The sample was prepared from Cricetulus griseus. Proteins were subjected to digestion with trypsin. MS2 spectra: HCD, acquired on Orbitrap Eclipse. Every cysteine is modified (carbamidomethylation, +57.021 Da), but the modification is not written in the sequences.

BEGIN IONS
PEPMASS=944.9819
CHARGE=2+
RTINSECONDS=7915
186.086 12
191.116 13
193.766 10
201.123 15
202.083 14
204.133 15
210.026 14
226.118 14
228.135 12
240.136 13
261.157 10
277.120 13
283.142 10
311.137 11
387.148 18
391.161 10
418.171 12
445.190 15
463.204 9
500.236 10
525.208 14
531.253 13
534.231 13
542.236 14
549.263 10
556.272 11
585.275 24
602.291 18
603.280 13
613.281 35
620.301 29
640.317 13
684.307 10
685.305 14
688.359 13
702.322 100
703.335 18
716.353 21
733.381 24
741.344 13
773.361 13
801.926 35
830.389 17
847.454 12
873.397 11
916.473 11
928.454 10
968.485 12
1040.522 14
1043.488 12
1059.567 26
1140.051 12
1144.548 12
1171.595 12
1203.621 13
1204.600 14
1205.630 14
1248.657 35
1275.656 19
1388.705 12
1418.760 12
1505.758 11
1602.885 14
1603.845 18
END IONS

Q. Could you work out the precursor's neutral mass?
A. 1887.949 Da, which is the difference m/z − 1.00728 multiplied by 2.

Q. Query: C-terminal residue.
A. Alanine, symbol A.

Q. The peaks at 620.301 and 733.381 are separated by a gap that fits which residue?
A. The gap amounts to 113.080; the matching residue is leucine or isoleucine (L/I) at residue mass 113.084.

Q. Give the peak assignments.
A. y(5) at 463.20 | y(6) at 534.23 | y(8) at 702.32 | y(9) at 773.36 | y(10) at 830.39 | y(12) at 1043.49 | b(2) at 202.08 | b(5) at 549.26 | b(6) at 620.30 | b(7) at 733.38 | b(10) at 1059.57 | y(8)-NH3 at 685.31 | b(4)-H2O at 418.17 | b(5)-H2O at 531.25 | b(6)-H2O at 602.29 | b(6)-NH3 at 603.28 | b(7)-NH3 at 716.35 | int. GAP at 226.12 | int. VGA at 228.14 | int. PAAGMN at 542.24

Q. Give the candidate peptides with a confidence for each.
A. SNFSLAILNVGAPAAGMNAA
Probability: 99%

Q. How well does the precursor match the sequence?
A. With a calculated m/z of 944.9829, the error comes to -1.1 ppm.

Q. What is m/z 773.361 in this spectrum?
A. The ion y(9) gives the peak at m/z 773.361; it corresponds to the last 9 residues (APAAGMNAA), charge 1+.

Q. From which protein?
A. ATP-dependent 6-phosphofructokinase (Pfkl, A0A8C2M7T8), residues 398 to 417; it is shared, with other genes numbering 1.

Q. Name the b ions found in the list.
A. b2, b5, b6, b7 and b10.